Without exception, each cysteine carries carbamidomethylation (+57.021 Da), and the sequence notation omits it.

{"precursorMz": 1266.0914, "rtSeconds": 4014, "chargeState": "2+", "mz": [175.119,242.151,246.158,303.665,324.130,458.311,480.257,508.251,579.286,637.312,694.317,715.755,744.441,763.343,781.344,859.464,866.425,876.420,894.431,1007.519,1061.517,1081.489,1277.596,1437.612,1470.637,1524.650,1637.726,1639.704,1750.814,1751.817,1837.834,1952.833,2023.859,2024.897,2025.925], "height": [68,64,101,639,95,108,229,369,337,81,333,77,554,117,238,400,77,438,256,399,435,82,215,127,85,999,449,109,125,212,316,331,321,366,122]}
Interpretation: AGIEHADSLISCTDSDDTNALVAR - confident
Formula: C102H167N31O42S
Intensity explained: 76%
Backbone bonds with an ion: 15 of 23
Protein: Trk system potassium uptake protein TrkA (IGS65_000920, A0AAX1K2S7)
Protein's organism: Streptococcus mutans
Neutral mass: 2530.168 Da
Order taken from the database: A1-I3, E4-H5, T13-D14, S15-D16, T18-A20, L21-V22
Annotation: 175.119 (y1), 242.151 (b3), 246.158 (y2), 324.130 (internal-HAD), 458.311 (y4), 480.257 (a5), 508.251 (b5), 579.286 (b6), 694.317 (b7), 744.441 (y7), 763.343 (b8-H2O), 781.344 (b8), 859.464 (y8), 876.420 (b9-H2O), 894.431 (b9), 1007.519 (b10), 1061.517 (y10), 1277.596 (y12), 1437.612 (y13), 1470.637 (b14), 1524.650 (y14), 1637.726 (y15), 1750.814 (y16), 1751.817 (y16 iso1), 1837.834 (y17)

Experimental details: Material from Streptococcus mutans serotype C was analysed. Experimental condition: material: cytoplasmic membrane; medium: Terleckyj defined medium; genotype: wild type. The enzyme used for digestion was trypsin. MS/MS acquired on Q Exactive HF.